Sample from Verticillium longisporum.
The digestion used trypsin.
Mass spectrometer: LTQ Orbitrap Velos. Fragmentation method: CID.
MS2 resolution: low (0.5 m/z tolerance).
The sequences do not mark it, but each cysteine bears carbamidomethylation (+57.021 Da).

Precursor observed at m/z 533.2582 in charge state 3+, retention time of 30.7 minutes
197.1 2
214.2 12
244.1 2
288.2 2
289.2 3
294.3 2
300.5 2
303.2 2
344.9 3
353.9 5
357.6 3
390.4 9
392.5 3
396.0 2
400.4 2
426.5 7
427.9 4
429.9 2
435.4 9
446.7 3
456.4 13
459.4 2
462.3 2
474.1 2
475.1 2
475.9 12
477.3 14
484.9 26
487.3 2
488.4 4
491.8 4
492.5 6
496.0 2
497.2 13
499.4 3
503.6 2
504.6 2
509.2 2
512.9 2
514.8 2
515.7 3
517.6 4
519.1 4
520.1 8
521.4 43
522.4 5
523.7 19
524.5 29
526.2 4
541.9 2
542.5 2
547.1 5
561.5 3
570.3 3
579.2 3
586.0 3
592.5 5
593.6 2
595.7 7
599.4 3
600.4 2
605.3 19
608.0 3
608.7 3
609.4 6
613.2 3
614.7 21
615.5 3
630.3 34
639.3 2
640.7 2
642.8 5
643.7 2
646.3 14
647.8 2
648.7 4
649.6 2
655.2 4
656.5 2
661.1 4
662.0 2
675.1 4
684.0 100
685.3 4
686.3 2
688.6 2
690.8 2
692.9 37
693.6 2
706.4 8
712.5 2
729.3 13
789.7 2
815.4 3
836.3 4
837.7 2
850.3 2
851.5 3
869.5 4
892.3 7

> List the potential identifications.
{"VNPDGFVYTQSTNR": 0.99}

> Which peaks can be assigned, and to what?
289.2 y2, 390.4 y3, 477.3 y4, 605.3 y5, 706.4 y6, 869.5 y7, 435.4 y7(2+), 484.9 y8(2+), 692.9 y12(2+), 214.2 b2, 630.3 b6, 729.3 b7, 497.2 b9(2+), 475.9 y8-H2O(2+), 684.0 y12-H2O(2+), 646.3 b12-H2O(2+)

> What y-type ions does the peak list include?
y2, y3, y4, y5, y6, y7, y8 and y12.